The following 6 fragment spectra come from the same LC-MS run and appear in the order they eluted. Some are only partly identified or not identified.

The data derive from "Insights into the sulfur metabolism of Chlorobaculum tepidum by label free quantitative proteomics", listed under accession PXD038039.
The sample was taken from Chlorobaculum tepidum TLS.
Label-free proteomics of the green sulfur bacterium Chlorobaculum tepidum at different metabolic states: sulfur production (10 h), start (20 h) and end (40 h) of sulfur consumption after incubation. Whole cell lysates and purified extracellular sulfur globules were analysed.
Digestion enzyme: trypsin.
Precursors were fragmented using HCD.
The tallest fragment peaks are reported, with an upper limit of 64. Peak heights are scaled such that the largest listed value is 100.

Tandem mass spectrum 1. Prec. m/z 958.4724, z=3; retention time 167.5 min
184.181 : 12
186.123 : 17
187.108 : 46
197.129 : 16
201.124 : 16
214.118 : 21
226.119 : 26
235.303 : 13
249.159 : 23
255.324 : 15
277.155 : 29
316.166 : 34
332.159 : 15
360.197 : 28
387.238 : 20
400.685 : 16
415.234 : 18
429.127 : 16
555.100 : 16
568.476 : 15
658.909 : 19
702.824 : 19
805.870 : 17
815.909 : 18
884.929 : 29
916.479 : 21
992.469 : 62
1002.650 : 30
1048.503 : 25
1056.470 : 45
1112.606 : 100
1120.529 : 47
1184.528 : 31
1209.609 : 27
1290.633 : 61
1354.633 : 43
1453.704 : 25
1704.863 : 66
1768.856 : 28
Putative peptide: SVESNGGVYLVPAFVGLGAPHWNM[Oxidation]EAR (60%)
What each peak is:
184.181 : 12 <none>
186.123 : 17 <none>
187.108 : 46 <b2>
197.129 : 16 <none>
201.124 : 16 <none>
214.118 : 21 <GGV internal>
226.119 : 26 <GAP internal>
235.303 : 13 <none>
249.159 : 23 <none>
255.324 : 15 <none>
277.155 : 29 <none>
316.166 : 34 <PAF internal>
332.159 : 15 <none>
360.197 : 28 <none>
387.238 : 20 <none>
400.685 : 16 <none>
415.234 : 18 <VPAF internal>
429.127 : 16 <none>
555.100 : 16 <none>
568.476 : 15 <none>
658.909 : 19 <none>
702.824 : 19 <none>
805.870 : 17 <none>
815.909 : 18 <none>
884.929 : 29 <y16++>
916.479 : 21 <none>
992.469 : 62 <y8-CH4SO>
1002.650 : 30 <none>
1048.503 : 25 <none>
1056.470 : 45 <y8>
1112.606 : 100 <none>
1120.529 : 47 <y10-CH4SO>
1184.528 : 31 <y10>
1209.609 : 27 <none>
1290.633 : 61 <y12-CH4SO>
1354.633 : 43 <y12>
1453.704 : 25 <y13>
1704.863 : 66 <y16-CH4SO>
1768.856 : 28 <y16>

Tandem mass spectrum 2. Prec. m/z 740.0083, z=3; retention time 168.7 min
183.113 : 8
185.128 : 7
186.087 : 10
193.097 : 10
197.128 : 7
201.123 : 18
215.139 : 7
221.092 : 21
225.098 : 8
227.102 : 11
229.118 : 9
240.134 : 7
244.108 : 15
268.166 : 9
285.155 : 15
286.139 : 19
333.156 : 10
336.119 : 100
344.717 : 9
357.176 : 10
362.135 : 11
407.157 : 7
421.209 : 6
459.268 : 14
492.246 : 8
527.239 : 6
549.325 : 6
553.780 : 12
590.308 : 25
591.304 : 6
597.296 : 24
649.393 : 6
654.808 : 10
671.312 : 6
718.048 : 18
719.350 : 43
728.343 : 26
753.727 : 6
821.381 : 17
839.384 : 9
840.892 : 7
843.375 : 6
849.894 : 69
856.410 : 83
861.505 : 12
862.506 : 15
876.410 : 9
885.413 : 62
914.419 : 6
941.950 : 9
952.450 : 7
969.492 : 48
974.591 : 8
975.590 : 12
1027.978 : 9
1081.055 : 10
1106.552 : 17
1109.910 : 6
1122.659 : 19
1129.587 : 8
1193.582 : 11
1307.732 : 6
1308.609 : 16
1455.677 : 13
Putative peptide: YGDLAGWFDSHLHEMGLNR (99%)
What each peak is:
183.113 : 8 <none>
185.128 : 7 <LA internal>
186.087 : 10 <none>
193.097 : 10 <a2>
197.128 : 7 <none>
201.123 : 18 <DL-CO internal>
215.139 : 7 <none>
221.092 : 21 <b2>
225.098 : 8 <SH internal>
227.102 : 11 <none>
229.118 : 9 <DL internal>
240.134 : 7 <none>
244.108 : 15 <GW internal>
268.166 : 9 <none>
285.155 : 15 <none>
286.139 : 19 <GDL internal>
333.156 : 10 <none>
336.119 : 100 <b3>
344.717 : 9 <none>
357.176 : 10 <GDLA internal>
362.135 : 11 <none>
407.157 : 7 <none>
421.209 : 6 <none>
459.268 : 14 <y4>
492.246 : 8 <none>
527.239 : 6 <none>
549.325 : 6 <none>
553.780 : 12 <y9++>
590.308 : 25 <y5>
591.304 : 6 <none>
597.296 : 24 <y10++>
649.393 : 6 <none>
654.808 : 10 <y11++>
671.312 : 6 <none>
718.048 : 18 <none>
719.350 : 43 <y6>
728.343 : 26 <y12++>
753.727 : 6 <none>
821.381 : 17 <y13++>
839.384 : 9 <y7-NH3>
840.892 : 7 <y14-H2O++>
843.375 : 6 <none>
849.894 : 69 <y14++>
856.410 : 83 <y7>
861.505 : 12 <none>
862.506 : 15 <none>
876.410 : 9 <y15-H2O++>
885.413 : 62 <y15++>
914.419 : 6 <none>
941.950 : 9 <y16++>
952.450 : 7 <none>
969.492 : 48 <y8>
974.591 : 8 <none>
975.590 : 12 <none>
1027.978 : 9 <y18++>
1081.055 : 10 <none>
1106.552 : 17 <y9>
1109.910 : 6 <none>
1122.659 : 19 <none>
1129.587 : 8 <none>
1193.582 : 11 <y10>
1307.732 : 6 <none>
1308.609 : 16 <y11>
1455.677 : 13 <y12>
Probably co-isolated: AVNAFINVVTSTLK (2+), giving 285.155 -> b3, 549.325 -> y5, 861.505 -> y8, 974.591 -> y9

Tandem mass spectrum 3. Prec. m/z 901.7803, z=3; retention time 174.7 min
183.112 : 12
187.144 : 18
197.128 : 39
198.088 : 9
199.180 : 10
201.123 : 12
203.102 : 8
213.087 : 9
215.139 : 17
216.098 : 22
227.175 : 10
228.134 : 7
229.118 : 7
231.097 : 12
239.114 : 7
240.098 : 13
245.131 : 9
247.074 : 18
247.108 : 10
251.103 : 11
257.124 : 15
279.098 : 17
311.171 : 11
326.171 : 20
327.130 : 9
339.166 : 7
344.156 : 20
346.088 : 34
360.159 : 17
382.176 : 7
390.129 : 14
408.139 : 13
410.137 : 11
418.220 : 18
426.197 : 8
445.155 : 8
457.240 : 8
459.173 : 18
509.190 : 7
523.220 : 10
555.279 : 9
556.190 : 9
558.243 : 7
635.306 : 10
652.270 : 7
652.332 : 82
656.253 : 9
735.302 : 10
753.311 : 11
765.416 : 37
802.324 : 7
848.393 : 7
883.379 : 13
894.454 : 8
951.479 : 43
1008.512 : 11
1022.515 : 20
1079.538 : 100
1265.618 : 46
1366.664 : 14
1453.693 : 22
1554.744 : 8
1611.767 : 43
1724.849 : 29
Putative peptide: LTEYDMLIIGTSTWGAGELPHGWR (99%)
What each peak is:
183.112 : 12 <none>
187.144 : 18 <a2>
197.128 : 39 <b2-H2O>
198.088 : 9 <none>
199.180 : 10 <LI-CO internal>
201.123 : 12 <none>
203.102 : 8 <TE-CO internal>
213.087 : 9 <TE-H2O internal>
215.139 : 17 <b2>
216.098 : 22 <none>
227.175 : 10 <LI internal>
228.134 : 7 <none>
229.118 : 7 <none>
231.097 : 12 <TE internal>
239.114 : 7 <none>
240.098 : 13 <none>
245.131 : 9 <ML internal>
247.074 : 18 <DM internal>
247.108 : 10 <none>
251.103 : 11 <YD-CO internal>
257.124 : 15 <none>
279.098 : 17 <YD internal>
311.171 : 11 <none>
326.171 : 20 <b3-H2O>
327.130 : 9 <none>
339.166 : 7 <none>
344.156 : 20 <none>
346.088 : 34 <none>
360.159 : 17 <DML internal>
382.176 : 7 <none>
390.129 : 14 <EYD-H2O internal>
408.139 : 13 <EYD internal>
410.137 : 11 <YDM internal>
418.220 : 18 <y3>
426.197 : 8 <none>
445.155 : 8 <none>
457.240 : 8 <none>
459.173 : 18 <none>
509.190 : 7 <TEYD internal>
523.220 : 10 <YDML internal>
555.279 : 9 <y4>
556.190 : 9 <none>
558.243 : 7 <none>
635.306 : 10 <y5-NH3>
652.270 : 7 <none>
652.332 : 82 <y5>
656.253 : 9 <none>
735.302 : 10 <b6-H2O>
753.311 : 11 <b6>
765.416 : 37 <y6>
802.324 : 7 <none>
848.393 : 7 <b7-H2O>
883.379 : 13 <none>
894.454 : 8 <y7>
951.479 : 43 <y8>
1008.512 : 11 <none>
1022.515 : 20 <y9>
1079.538 : 100 <y10>
1265.618 : 46 <y11>
1366.664 : 14 <y12>
1453.693 : 22 <y13>
1554.744 : 8 <y14>
1611.767 : 43 <y15>
1724.849 : 29 <y16>

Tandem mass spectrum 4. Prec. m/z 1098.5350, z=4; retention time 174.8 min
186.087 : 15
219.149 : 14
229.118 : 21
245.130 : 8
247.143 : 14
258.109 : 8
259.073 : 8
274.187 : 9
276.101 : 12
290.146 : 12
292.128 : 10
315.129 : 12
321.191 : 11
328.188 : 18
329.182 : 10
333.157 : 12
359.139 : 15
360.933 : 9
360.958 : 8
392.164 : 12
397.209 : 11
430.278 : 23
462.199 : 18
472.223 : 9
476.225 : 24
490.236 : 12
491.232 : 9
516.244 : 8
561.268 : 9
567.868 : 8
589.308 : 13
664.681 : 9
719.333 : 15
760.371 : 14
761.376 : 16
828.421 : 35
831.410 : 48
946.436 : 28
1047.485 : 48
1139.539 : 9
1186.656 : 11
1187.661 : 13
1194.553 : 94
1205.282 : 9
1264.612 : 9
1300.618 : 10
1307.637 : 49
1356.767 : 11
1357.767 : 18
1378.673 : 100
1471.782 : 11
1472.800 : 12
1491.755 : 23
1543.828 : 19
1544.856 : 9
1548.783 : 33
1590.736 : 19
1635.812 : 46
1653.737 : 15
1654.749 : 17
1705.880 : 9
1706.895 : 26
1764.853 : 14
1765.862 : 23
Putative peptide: QVTIGDVTYPLGEPFM[Oxidation]VLATQNPVEHEGTYM[Oxidation]LPEAQLDR (60%)
What each peak is:
186.087 : 15 <none>
219.149 : 14 <none>
229.118 : 21 <none>
245.130 : 8 <none>
247.143 : 14 <none>
258.109 : 8 <none>
259.073 : 8 <none>
274.187 : 9 <none>
276.101 : 12 <none>
290.146 : 12 <y2>
292.128 : 10 <none>
315.129 : 12 <none>
321.191 : 11 <none>
328.188 : 18 <none>
329.182 : 10 <b3>
333.157 : 12 <none>
359.139 : 15 <none>
360.933 : 9 <none>
360.958 : 8 <none>
392.164 : 12 <none>
397.209 : 11 <none>
430.278 : 23 <none>
462.199 : 18 <none>
472.223 : 9 <none>
476.225 : 24 <none>
490.236 : 12 <none>
491.232 : 9 <none>
516.244 : 8 <none>
561.268 : 9 <none>
567.868 : 8 <none>
589.308 : 13 <none>
664.681 : 9 <none>
719.333 : 15 <none>
760.371 : 14 <none>
761.376 : 16 <none>
828.421 : 35 <y7>
831.410 : 48 <none>
946.436 : 28 <none>
1047.485 : 48 <none>
1139.539 : 9 <none>
1186.656 : 11 <none>
1187.661 : 13 <none>
1194.553 : 94 <none>
1205.282 : 9 <none>
1264.612 : 9 <y22++>
1300.618 : 10 <none>
1307.637 : 49 <none>
1356.767 : 11 <none>
1357.767 : 18 <none>
1378.673 : 100 <none>
1471.782 : 11 <none>
1472.800 : 12 <none>
1491.755 : 23 <none>
1543.828 : 19 <none>
1544.856 : 9 <none>
1548.783 : 33 <none>
1590.736 : 19 <none>
1635.812 : 46 <none>
1653.737 : 15 <none>
1654.749 : 17 <none>
1705.880 : 9 <none>
1706.895 : 26 <none>
1764.853 : 14 <b16>
1765.862 : 23 <b16 13C>
Probably co-isolated: VFGQESGIALFTDAGNIWDR (2+), giving 247.143 -> b2, 476.225 -> y3, 561.268 -> b5, 589.308 -> y4, 760.371 -> y6, 831.410 -> y7, 946.436 -> y8, 1047.485 -> y9, 1194.553 -> y10, 1307.637 -> y11, 1378.673 -> y12, 1491.755 -> y13, 1548.783 -> y14, 1635.812 -> y15

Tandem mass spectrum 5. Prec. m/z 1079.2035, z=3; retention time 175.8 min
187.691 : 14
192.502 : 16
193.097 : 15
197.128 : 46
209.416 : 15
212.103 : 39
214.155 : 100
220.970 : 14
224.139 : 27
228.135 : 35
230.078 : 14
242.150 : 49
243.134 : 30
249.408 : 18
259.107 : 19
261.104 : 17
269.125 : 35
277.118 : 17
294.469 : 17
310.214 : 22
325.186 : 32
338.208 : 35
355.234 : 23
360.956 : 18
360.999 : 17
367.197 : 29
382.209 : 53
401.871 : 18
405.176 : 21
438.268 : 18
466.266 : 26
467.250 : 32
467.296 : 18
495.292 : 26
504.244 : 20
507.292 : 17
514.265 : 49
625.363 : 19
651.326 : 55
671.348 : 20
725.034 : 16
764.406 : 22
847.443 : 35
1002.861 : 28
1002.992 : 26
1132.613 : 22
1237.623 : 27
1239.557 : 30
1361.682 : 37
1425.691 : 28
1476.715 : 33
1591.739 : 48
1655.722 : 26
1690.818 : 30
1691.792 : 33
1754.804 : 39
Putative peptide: QILEFEGGLGPNLIVDDGGDATLM[Oxidation]IHFGYK (90%)
What each peak is:
187.691 : 14 <none>
192.502 : 16 <none>
193.097 : 15 <none>
197.128 : 46 <none>
209.416 : 15 <none>
212.103 : 39 <none>
214.155 : 100 <a2>
220.970 : 14 <none>
224.139 : 27 <b2-H2O>
228.135 : 35 <GGL internal>
230.078 : 14 <DGG internal>
242.150 : 49 <b2>
243.134 : 30 <none>
249.408 : 18 <none>
259.107 : 19 <none>
261.104 : 17 <none>
269.125 : 35 <GPN internal>
277.118 : 17 <none>
294.469 : 17 <none>
310.214 : 22 <none>
325.186 : 32 <PNL internal>
338.208 : 35 <b3-NH3>
355.234 : 23 <b3>
360.956 : 18 <none>
360.999 : 17 <none>
367.197 : 29 <y3>
382.209 : 53 <LGPN internal>
401.871 : 18 <none>
405.176 : 21 <none>
438.268 : 18 <PNLI internal>
466.266 : 26 <b4-H2O>
467.250 : 32 <b4-NH3>
467.296 : 18 <none>
495.292 : 26 <none>
504.244 : 20 <none>
507.292 : 17 <none>
514.265 : 49 <y4>
625.363 : 19 <none>
651.326 : 55 <y5>
671.348 : 20 <none>
725.034 : 16 <none>
764.406 : 22 <y6>
847.443 : 35 <y7-CH4SO>
1002.861 : 28 <none>
1002.992 : 26 <none>
1132.613 : 22 <y10-CH4SO>
1237.623 : 27 <b12-H2O>
1239.557 : 30 <none>
1361.682 : 37 <b26++>
1425.691 : 28 <y13>
1476.715 : 33 <y14-CH4SO>
1591.739 : 48 <y15-CH4SO>
1655.722 : 26 <y15>
1690.818 : 30 <none>
1691.792 : 33 <none>
1754.804 : 39 <y16>

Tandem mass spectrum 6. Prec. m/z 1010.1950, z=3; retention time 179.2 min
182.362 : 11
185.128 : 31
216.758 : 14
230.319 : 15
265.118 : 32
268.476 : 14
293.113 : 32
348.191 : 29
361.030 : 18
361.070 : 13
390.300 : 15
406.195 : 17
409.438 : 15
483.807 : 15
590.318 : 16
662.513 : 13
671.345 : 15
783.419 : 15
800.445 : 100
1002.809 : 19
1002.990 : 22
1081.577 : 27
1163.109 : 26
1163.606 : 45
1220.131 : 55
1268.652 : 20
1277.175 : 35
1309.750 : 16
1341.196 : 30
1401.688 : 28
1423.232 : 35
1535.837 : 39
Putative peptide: AIYELNYELNNRPEWLPIPMNGILR (90%)
What each peak is:
182.362 : 11 <none>
185.128 : 31 <b2>
216.758 : 14 <none>
230.319 : 15 <none>
265.118 : 32 <YE-CO internal>
268.476 : 14 <none>
293.113 : 32 <YE internal>
348.191 : 29 <b3>
361.030 : 18 <none>
361.070 : 13 <none>
390.300 : 15 <none>
406.195 : 17 <IYE internal>
409.438 : 15 <none>
483.807 : 15 <none>
590.318 : 16 <b5>
662.513 : 13 <none>
671.345 : 15 <none>
783.419 : 15 <y7-NH3>
800.445 : 100 <y7>
1002.809 : 19 <none>
1002.990 : 22 <none>
1081.577 : 27 <y18++>
1163.109 : 26 <y19++>
1163.606 : 45 <y19++ 13C>
1220.131 : 55 <y20++>
1268.652 : 20 <none>
1277.175 : 35 <none>
1309.750 : 16 <y11>
1341.196 : 30 <y22++>
1401.688 : 28 <none>
1423.232 : 35 <none>
1535.837 : 39 <y13>